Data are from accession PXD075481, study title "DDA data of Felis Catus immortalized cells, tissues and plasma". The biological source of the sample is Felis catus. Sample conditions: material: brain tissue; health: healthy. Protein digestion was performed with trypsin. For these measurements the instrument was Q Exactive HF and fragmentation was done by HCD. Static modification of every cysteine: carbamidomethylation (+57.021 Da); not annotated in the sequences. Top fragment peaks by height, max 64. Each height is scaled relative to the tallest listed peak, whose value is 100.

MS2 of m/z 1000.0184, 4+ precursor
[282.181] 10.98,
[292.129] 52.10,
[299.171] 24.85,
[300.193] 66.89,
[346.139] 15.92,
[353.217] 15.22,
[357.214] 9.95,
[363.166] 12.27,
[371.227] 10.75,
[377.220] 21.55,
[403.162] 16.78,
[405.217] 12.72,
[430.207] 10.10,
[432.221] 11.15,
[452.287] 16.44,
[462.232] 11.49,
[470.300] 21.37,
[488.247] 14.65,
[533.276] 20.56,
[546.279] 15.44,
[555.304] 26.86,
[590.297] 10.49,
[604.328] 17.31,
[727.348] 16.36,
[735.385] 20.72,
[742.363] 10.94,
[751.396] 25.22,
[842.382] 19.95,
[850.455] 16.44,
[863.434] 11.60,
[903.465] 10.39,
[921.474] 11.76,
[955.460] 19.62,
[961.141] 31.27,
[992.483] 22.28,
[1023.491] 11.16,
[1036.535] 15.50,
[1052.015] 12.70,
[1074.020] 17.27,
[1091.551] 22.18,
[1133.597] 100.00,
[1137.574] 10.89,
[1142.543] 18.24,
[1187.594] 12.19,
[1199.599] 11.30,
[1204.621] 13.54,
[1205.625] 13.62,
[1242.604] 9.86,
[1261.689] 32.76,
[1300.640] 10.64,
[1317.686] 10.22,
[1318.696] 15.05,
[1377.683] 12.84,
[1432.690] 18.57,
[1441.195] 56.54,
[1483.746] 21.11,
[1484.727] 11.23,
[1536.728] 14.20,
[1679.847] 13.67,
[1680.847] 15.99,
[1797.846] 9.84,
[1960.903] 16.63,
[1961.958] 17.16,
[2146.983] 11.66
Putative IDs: {"SLVIGLQYAGIPSVNSLHSVYNFCDKPWVFAQMVR selected as M+1": "80%", "SLVIGLQ[Deamidated]YAGIPSVNSLHSVYNFCDKPWVFAQMVR": "10%"}
Organism: Felis catus
Precursor neutral mass: 3996.044 Da (M+1 peak)
Fragment assignments (first sequence):
b3-H2O 282.181
internal-QY 292.129
internal-GLQ 299.171
b3 300.193
internal-QYA 363.166
b5-H2O 452.287
internal-GLQY 462.232
b5 470.300
y4 533.276
y5 604.328
y6 751.396
y7 850.455
y24(3+) 961.141
y8 1036.535
y17(2+) 1074.020
y9 1133.597
y18(2+) 1142.543
y20(2+) 1242.604
y10 1261.689
y24-NH3(2+) 1432.690
y24(2+) 1441.195
y12 1536.728
y14 1797.846
y15 1960.903
y17 2146.983